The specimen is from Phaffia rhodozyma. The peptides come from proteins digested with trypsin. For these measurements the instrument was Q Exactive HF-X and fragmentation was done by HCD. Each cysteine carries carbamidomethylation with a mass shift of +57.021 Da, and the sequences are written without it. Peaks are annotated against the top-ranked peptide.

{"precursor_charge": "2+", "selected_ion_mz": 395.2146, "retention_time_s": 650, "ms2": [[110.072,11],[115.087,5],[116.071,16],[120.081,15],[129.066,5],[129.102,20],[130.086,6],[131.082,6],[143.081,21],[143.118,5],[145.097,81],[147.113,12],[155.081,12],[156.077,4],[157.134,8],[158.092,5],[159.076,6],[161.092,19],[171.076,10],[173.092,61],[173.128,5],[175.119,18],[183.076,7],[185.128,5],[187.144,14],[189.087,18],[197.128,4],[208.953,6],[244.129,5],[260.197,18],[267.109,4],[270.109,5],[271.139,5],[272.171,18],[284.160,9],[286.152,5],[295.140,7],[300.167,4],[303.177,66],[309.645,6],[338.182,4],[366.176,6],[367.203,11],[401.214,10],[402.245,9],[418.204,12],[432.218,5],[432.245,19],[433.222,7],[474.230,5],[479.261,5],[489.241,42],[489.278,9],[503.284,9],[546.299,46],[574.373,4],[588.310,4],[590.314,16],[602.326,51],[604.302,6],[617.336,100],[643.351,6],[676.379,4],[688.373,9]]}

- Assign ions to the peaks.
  {"y1": 175.119, "y4": 402.245, "y5": 489.278, "y6": 546.299, "y7": 617.336, "y8": 688.373, "b2": 173.092, "b3": 244.129, "y1-NH3": 158.092, "y7-H2O^2+": 300.167, "b2-H2O": 155.081, "a2": 145.097}

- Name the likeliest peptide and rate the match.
  TAAGSGLGR (prob. 0.99)

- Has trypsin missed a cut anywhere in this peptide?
  No.

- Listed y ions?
  y1, y4, y5, y6, y7 and y8.